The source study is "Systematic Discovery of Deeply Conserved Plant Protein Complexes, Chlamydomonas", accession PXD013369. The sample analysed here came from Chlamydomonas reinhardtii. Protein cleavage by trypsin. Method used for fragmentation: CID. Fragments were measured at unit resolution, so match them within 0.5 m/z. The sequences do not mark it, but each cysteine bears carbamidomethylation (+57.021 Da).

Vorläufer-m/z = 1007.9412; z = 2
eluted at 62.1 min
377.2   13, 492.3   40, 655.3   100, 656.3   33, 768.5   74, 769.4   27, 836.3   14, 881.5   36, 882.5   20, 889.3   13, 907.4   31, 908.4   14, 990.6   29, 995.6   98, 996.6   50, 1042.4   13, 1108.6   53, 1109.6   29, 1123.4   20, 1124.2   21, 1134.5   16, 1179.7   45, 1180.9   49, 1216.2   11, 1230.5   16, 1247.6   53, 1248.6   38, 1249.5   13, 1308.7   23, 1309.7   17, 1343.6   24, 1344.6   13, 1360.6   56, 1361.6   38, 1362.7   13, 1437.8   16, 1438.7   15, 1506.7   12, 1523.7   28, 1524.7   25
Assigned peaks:
377.2,y3
492.3,y4
655.3,y5
768.5,y6
881.5,y7
995.6,y8
1108.6,y9
1179.7,y10
1308.7,y11
1437.8,y12
836.3,b7
907.4,b8
1134.5,b10
1247.6,b11
1360.6,b12
1523.7,b13
889.3,b8-H2O
1230.5,b11-NH3
1343.6,b12-NH3
1506.7,b13-NH3
656.3,y5+i
769.4,y6+i
882.5,y7+i
908.4,b8+i
996.6,y8+i
1109.6,y9+i
1248.6,b11+i
1309.7,y11+i
1344.6,b12-NH3+i
1361.6,b12+i
1438.7,y12+i
1524.7,b13+i
Peptide: DDMSEEEALNLLYDAMR
Probability correct: 99%
Alternatives: none found
Elemental formula: C83H131N21O33S2 | Error: +0.9 ppm | Share of listed intensity explained: 86% | Bonds covered: 10 of 16 | Source protein: Proteasome subunit beta (CHLRE_06g280850v5, A8J212) | Location: 217-233 | Taxon: Chlamydomonas reinhardtii | Precursor neutral mass: 2013.868 Da | Residues the ladder does not order: D1-E5, A15-R17